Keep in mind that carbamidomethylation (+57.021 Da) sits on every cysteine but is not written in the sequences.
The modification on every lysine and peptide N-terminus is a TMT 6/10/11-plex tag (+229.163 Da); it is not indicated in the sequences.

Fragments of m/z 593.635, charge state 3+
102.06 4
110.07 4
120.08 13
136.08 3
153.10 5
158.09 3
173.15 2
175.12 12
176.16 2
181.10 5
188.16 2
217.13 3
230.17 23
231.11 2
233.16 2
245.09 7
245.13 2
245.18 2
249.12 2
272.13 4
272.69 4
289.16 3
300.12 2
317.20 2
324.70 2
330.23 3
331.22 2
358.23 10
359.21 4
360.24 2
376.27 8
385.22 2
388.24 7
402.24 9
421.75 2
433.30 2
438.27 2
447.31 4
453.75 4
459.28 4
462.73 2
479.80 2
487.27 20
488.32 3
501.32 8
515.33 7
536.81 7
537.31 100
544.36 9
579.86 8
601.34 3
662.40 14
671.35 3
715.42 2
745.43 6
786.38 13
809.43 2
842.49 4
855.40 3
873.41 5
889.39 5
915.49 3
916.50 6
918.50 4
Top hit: QEPSDSPM(+15.99)FIINR, probability 99%
Elemental formula: C74[13C]4H124N19[15N]O25S | Intensity explained: 42% | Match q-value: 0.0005 | Precursor neutral mass: 1777.883 Da | Order taken from the database: P3-S4
Identified fragments:
102.06 4 E immonium
110.07 4 unknown
120.08 13 F immonium
136.08 3 unknown
153.10 5 unknown
158.09 3 y1-17
173.15 2 unknown
175.12 12 y1
176.16 2 unknown
181.10 5 unknown
188.16 2 unknown
217.13 3 unknown
230.17 23 tag ion
231.11 2 unknown
233.16 2 unknown
245.09 7 unknown
245.13 2 unknown
245.18 2 unknown
249.12 2 unknown
272.13 4 y2-17
272.69 4 unknown
289.16 3 y2
300.12 2 int. PSD
317.20 2 unknown
324.70 2 unknown
330.23 3 a1
331.22 2 unknown
358.23 10 b1
359.21 4 unknown
360.24 2 unknown
376.27 8 unknown
385.22 2 y3-17
388.24 7 unknown
402.24 9 y3
421.75 2 y7-64^2
433.30 2 unknown
438.27 2 unknown
447.31 4 unknown
453.75 4 y7^2
459.28 4 a2
462.73 2 unknown
479.80 2 unknown
487.27 20 b2
488.32 3 unknown
501.32 8 unknown
515.33 7 y4
536.81 7 unknown
537.31 100 unknown
544.36 9 unknown
579.86 8 unknown
601.34 3 unknown
662.40 14 y5
671.35 3 b4
715.42 2 unknown
745.43 6 y6-64
786.38 13 b5
809.43 2 y6
842.49 4 y7-64
855.40 3 b6-18
873.41 5 b6
889.39 5 unknown
915.49 3 unknown
916.50 6 unknown
918.50 4 unknown

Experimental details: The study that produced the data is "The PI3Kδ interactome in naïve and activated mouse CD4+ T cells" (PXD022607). The sample comes from Mus musculus. The proteins had been digested by trypsin. Which instrument and fragmentation? Q Exactive Plus and HCD.